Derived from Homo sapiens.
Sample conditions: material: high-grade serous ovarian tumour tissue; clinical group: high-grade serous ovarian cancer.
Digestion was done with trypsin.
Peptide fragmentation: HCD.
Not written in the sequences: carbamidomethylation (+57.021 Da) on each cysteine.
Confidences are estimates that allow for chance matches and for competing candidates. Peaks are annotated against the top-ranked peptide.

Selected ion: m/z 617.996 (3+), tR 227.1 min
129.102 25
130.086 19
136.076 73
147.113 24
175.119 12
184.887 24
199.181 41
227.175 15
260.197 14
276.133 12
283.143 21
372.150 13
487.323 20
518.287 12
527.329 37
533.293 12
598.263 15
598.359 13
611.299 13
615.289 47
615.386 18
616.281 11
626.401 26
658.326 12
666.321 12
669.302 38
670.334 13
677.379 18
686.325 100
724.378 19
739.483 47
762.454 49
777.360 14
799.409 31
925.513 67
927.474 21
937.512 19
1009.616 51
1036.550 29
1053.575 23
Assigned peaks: 129.102 [y1-H2O]; 130.086 [y1-NH3]; 136.076 [imm Y]; 147.113 [y1]; 199.181 [int LL-CO]; 227.175 [int LL]; 260.197 [y2]; 276.133 [int FQ]; 372.150 [int DNAA]; 487.323 [y4]; 598.263 [b5-NH3]; 598.359 [y5-NH3]; 615.289 [b5]; 615.386 [y5]; 669.302 [b6-NH3]; 686.325 [b6]; 762.454 [y6]; 799.409 [b7]; 925.513 [y7]; 927.474 [b8]; 1036.550 [y8-NH3]; 1053.575 [y8]
Candidates, best first:
1. KWDNAAIQYFQNLLK - 99%
Formula: C87H130N22O23
Backbone bonds with an ion: 9 of 14
Organism: Homo sapiens
Residues whose order the peaks leave open: K1-A5, N12-L13